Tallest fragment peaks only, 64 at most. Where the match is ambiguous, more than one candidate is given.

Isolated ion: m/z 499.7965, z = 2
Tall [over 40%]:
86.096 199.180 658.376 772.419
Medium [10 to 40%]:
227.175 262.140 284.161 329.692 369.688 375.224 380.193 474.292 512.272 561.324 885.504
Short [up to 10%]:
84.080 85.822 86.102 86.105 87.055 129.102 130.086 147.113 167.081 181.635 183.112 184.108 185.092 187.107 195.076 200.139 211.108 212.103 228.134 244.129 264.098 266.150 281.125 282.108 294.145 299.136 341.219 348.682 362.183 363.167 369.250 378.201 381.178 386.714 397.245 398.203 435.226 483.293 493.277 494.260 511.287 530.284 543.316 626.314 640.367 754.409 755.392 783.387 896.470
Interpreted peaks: 147.113 -> y1 +K, 262.140 -> y2 +D, 375.224 -> y3 +L, 474.292 -> y4 +V, 561.324 -> y5 +S, 658.376 -> y6 +P, 329.692 -> y6^2, 772.419 -> y7 +N, 386.714 -> y7^2, 885.504 -> y8 +L, 227.175 -> b2 +LL, 341.219 -> b3 +N, 129.102 -> y1-H2O, 130.086 -> y1-NH3, 244.129 -> y2-H2O, 543.316 -> y5-H2O, 640.367 -> y6-H2O, 754.409 -> y7-H2O, 755.392 -> y7-NH3, 378.201 -> y7-NH3^2, 199.180 -> a2, 167.081 -> internal PS-H2O, 184.108 -> internal NP-CO, 185.092 -> internal PS, 187.107 -> internal SV, 200.139 -> internal LN-CO, 212.103 -> internal NP, 228.134 -> internal LN, 266.150 -> internal PSV-H2O, 281.125 -> internal NPS-H2O, 284.161 -> internal PSV, 299.136 -> internal NPS, 397.245 -> internal PSVL, 398.203 -> internal NPSV, 512.272 -> internal PSVLD, 84.080 -> imm K-NH3, 86.096 -> imm L/I, 87.055 -> imm N
Call: LLNPSVLDK
Certainty: very strong
Other contenders: none in contention
Calculated monoisotopic mass: 997.5808 Da; Precursor mass error: -2.4 ppm; Backbone bonds with an ion: 8 of 8; From protein: Mannose-1-phosphate guanylyltransferase 1 (CYT1, O22287); Residues: 178-186; Taxon: Arabidopsis thaliana; Precursor neutral mass: 997.578 Da; Specificity: one end was not made by the enzyme

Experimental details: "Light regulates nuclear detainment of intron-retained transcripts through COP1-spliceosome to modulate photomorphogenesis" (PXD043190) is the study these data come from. The biological material was derived from Arabidopsis thaliana. Protein digestion was performed with trypsin. Tandem mass spectra were obtained on Orbitrap Fusion by means of HCD fragmentation.